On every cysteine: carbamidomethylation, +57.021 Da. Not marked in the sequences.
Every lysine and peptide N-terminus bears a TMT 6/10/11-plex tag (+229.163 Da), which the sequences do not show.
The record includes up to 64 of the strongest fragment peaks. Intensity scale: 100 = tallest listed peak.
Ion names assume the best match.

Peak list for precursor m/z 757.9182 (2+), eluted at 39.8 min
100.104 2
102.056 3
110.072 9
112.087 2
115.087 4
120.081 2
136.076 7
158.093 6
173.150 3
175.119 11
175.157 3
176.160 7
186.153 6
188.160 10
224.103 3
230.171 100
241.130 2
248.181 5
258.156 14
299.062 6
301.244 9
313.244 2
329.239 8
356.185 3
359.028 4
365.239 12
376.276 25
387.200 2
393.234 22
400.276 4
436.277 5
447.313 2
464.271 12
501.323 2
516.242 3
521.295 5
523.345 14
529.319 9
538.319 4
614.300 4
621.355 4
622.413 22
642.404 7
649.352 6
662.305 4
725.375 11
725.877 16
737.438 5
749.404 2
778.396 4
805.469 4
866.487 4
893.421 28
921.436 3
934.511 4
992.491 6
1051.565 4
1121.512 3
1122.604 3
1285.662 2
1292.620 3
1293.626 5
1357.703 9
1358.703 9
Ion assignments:
102.06  imm E
120.08  imm F
136.08  imm Y
230.17  whole tag
365.24  a1
376.28  y1
393.23  b1
436.28  a2
464.27  b2
521.30  b3
523.35  y2
621.36  a4
622.41  y3
649.35  b4
737.44  y4
749.40  parent-NH3(2+)
778.40  b5
866.49  y5
893.42  b6
992.49  b7
1051.57  y7
1122.60  y8
Sequence: YAGQEDVFK
Est. probability: 0.99
Mods: only the fixed ones
Chemical formula: C64[13C]8H109N13[15N]2O20
Monoisotopic mass: 1513.8182 Da
Precursor error: +2.4 ppm
Explained intensity: 56%
Backbone bonds with an ion: 8 of 8
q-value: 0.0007
Protein match: Kinesin family member 13B (Kif13b, A0A286YCV9)
Neutral mass: 1513.822 Da
Stretches of unproven order: none

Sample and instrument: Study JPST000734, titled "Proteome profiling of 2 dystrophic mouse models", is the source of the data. The origin of the sample is Mus musculus. Protein cleavage by trypsin. Spectra were recorded on Q Exactive using HCD fragmentation.